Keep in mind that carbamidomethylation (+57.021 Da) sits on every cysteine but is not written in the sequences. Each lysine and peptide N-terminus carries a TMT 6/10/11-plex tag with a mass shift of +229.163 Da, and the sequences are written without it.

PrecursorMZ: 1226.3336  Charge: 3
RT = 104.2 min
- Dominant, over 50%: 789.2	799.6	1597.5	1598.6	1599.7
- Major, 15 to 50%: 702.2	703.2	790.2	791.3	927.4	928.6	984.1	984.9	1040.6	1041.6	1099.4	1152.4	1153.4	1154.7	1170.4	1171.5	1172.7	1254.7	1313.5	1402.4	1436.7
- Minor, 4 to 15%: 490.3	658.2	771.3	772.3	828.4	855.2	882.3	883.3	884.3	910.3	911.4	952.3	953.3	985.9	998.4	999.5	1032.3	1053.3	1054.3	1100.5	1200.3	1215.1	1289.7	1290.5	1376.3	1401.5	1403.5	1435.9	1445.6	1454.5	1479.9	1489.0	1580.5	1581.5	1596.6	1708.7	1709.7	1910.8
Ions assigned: {"y2 +NK": 490.3, "y4 +PD": 702.2, "y5 +S": 789.2, "y6 +Y": 952.3, "y7 +T": 1053.3, "y8 +F": 1200.3, "y10 +SN": 1401.5, "y12 +PV": 1597.5, "y12^2": 799.6, "y14^2 +GI": 884.3, "y17^2 +LSN": 1041.6, "y22^2": 1289.7, "b4": 658.2, "b5 +L": 771.3, "b6 +G": 828.4, "b7 +V": 927.4, "b8 +A": 998.4, "b9 +T": 1099.4, "b10 +A": 1170.4, "b18^2": 984.1, "b19^2 +I": 1040.6, "b26-18^2": 1435.9, "y4 M+1": 703.2, "y5 M+1": 790.2, "b7 M+1": 928.6, "y6 M+1": 953.3, "b9 M+1": 1100.5}
Possible sequences:
1. EVTVLGVATAPTQVLSNGIPVSNFTYSPDNK [near certain]
Mass error: +0.7 ppm; From protein: Lysosomal alpha-glucosidase (Gaa, P70699); Protein's organism: Mus musculus; Measured neutral mass: 3675.979 Da

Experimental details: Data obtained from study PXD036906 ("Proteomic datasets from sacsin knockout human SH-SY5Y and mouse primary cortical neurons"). The origin of the sample is Mus musculus. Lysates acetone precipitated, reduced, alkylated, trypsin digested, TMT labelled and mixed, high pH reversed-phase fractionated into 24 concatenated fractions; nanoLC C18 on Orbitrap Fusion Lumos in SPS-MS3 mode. The proteins had been digested by trypsin. The peptide ions were fragmented by CID. Fragment m/z values are accurate only to about 0.5.